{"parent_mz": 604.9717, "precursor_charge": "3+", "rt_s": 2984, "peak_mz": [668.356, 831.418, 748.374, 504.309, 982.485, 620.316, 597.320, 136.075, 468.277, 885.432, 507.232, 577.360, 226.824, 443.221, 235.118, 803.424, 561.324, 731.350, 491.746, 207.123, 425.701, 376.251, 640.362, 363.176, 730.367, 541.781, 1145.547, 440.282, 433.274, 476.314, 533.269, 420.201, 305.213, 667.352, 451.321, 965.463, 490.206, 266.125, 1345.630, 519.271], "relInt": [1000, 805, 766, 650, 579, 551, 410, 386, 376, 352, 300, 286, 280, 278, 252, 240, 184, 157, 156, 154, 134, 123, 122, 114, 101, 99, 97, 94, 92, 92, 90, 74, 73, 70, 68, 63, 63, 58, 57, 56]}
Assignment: (tmtpro)-YEAYPHQLSGGMR (prob. 0.99)
Modifications: a TMTpro tag on the N-terminus
Elemental formula: C74[13C]7H122N20[15N]2O23S
Calculated mass: 1811.8949 Da
Precursor mass error: -0.9 ppm
Intensity explained: 78%
Cleavages seen: 10 of 12
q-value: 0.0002
Protein: Putative oligopeptide transport system ATP-binding protein (appD, Q6ML33)
Protein positions: 150-162
Precursor neutral mass: 1811.893 Da
Residues whose order the peaks leave open: G11-R13
Peak labels:
ion	m/z
imm Y	136.075
int(PH-CO)	207.123
int(PH)	235.118
int(HQ)	266.125
tag ion	305.213
y3	363.176
y4	420.201
a1	440.282
y8++	443.221
b1	468.277
y5-NH3	490.206
y9++	491.746
y5	507.232
b6++	533.269
b2	597.320
y6	620.316
a3	640.362
b3	668.356
y7-H2O	730.367
y7-NH3	731.350
y7	748.374
a4	803.424
b4	831.418
y8	885.432
y9-NH3	965.463
y9	982.485
y10	1145.547
y12	1345.630

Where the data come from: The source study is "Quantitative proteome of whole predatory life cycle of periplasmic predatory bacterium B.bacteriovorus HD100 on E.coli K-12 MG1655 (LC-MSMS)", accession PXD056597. Source species: Bdellovibrio bacteriovorus HD100. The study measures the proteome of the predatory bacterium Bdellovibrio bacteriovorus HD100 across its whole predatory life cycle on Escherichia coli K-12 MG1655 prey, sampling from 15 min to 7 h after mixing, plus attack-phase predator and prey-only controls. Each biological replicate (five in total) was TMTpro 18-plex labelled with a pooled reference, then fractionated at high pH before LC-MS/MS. Sample conditions: strain: HD100 and K-12 MG1655; material: cell pellet; genotype: wild type; medium: Ca/HEPES buffer. Proteolytic enzyme: trypsin. The peptides were measured on Orbitrap Fusion Lumos.